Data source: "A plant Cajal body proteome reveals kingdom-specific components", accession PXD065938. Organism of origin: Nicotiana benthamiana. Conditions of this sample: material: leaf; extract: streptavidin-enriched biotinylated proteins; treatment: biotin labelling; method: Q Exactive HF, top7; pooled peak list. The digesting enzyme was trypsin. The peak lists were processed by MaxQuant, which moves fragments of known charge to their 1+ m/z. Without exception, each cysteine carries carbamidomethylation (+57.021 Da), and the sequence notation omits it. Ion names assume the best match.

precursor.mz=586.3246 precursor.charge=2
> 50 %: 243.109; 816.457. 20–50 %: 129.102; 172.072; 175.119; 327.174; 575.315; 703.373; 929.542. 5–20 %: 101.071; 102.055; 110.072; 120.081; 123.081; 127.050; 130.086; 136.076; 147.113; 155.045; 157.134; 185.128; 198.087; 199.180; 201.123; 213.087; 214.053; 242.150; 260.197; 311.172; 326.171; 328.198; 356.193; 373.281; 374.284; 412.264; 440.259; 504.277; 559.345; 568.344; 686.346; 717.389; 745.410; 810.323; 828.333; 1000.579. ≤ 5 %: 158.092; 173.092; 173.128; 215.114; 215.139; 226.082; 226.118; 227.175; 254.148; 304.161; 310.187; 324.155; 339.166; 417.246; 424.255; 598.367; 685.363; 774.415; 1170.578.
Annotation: [(175.12, "y1 +R"), (304.16, "y2 +E"), (417.25, "y3 +L"), (504.28, "y4 +S"), (575.32, "y5 +A"), (703.37, "y6 +Q"), (816.46, "y7 +L"), (929.54, "y8 +I"), (1000.58, "y9 +A"), (172.07, "b2 +GN"), (243.11, "b3 +A"), (356.19, "b4 +I"), (158.09, "y1-NH3"), (685.36, "y6-H2O"), (686.35, "y6-NH3"), (155.05, "b2-NH3"), (226.08, "b3-NH3"), (339.17, "b4-NH3"), (215.11, "a3"), (328.20, "a4"), (157.13, "internal-AI-CO"), (173.13, "internal-SL-CO"), (185.13, "internal-AI"), (199.18, "internal-IL-CO"), (201.12, "internal-SL"), (227.18, "internal-IL"), (242.15, "internal-LQ"), (101.07, "Q immonium"), (102.06, "E immonium")]
Suggested sequence: GNAILQASLER
ID confidence: very high, 99%
Runners-up: none in contention
Error: -0.9 ppm | Intensity explained: 60% | Cleavages seen: 9 of 10 | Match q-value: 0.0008 | Residues the ladder does not order: G1-N2